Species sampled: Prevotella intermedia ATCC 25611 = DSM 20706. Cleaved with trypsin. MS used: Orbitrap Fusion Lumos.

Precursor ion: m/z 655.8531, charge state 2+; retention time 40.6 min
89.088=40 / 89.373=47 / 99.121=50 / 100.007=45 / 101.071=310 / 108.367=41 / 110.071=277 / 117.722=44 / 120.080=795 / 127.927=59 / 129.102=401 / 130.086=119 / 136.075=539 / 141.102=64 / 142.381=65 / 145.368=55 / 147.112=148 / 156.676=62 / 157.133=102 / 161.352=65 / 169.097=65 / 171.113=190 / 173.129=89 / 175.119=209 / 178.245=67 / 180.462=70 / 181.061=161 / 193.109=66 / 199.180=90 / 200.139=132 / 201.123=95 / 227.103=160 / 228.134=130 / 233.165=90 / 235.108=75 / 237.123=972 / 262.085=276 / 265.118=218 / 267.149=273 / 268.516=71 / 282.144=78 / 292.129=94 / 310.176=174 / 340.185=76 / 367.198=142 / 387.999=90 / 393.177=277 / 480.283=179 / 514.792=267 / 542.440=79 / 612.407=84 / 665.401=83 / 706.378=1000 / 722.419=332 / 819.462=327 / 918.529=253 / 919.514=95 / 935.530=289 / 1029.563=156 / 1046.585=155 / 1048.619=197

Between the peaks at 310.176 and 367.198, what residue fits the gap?
A difference of 57.022 is observed; it matches glycine (G), residue mass 57.021.

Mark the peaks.
y1 +K 147.112
y2 +Y 310.176
y3 +G 367.198
y4 +I 480.283
y6 +PE 706.378
y7 +L 819.462
y8 +V 918.529
y9 +Q 1046.585
b2 +TY 265.118
b3 +Q 393.177
y1-18 129.102
y1-17 130.086
y9-17 1029.563
y9-18^2+ 514.792
a2 237.123
int(IG) 171.113
int(QV-28) 200.139
int(PE) 227.103
int(QV) 228.134
int(YQ) 292.129
int(LPE) 340.185
Q immonium 101.071
Y immonium 136.075

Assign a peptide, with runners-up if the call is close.
TYQVLPEIGYK
Probability correct: 0.99

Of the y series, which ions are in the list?
y1, y2, y3, y4, y6, y7, y8 and y9.